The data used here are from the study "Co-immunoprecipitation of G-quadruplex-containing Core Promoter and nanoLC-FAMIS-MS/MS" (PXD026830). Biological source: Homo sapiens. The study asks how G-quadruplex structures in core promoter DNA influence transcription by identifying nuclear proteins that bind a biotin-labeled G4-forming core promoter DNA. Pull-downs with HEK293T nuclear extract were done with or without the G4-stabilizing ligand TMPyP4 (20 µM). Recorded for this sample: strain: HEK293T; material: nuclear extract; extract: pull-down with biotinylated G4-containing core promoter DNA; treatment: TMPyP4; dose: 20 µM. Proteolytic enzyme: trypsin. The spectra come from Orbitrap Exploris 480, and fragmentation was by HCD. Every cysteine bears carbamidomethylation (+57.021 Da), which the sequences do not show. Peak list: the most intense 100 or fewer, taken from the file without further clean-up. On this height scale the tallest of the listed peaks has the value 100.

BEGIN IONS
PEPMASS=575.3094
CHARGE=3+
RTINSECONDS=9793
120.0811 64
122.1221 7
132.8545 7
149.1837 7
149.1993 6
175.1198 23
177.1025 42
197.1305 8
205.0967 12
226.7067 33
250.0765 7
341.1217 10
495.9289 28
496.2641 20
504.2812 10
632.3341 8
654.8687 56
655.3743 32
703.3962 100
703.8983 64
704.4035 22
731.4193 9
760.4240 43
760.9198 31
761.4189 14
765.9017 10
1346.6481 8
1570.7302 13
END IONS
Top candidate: no reliable match